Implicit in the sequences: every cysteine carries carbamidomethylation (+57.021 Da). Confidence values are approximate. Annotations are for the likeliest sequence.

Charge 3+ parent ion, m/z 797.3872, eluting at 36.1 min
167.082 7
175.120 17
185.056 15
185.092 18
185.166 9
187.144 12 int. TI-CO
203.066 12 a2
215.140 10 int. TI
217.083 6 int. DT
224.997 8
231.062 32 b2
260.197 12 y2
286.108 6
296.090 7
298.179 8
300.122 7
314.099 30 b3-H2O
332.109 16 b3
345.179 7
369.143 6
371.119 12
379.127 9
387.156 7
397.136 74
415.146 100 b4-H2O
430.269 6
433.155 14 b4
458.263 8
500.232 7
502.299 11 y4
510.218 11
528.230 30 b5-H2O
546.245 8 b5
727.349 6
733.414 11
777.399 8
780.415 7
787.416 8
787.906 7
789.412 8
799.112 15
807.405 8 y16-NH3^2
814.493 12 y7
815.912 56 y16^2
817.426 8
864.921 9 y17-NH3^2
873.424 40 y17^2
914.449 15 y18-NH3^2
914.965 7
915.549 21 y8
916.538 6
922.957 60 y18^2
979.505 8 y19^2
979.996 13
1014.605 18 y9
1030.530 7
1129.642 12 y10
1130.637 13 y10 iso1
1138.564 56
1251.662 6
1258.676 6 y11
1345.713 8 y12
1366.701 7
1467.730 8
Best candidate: DDTTIVDGGGNSEDVTGRVNQIK
Estimated confidence: 99%
Modified residues: none | Backbone bonds with an ion: 14 of 22 | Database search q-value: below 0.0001

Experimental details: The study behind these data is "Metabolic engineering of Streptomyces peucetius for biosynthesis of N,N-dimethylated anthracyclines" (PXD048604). Sample source (organism): Streptomyces peucetius subsp. caesius. The digesting enzyme was trypsin. The instrument was Q Exactive HF, and the fragmentation method was HCD.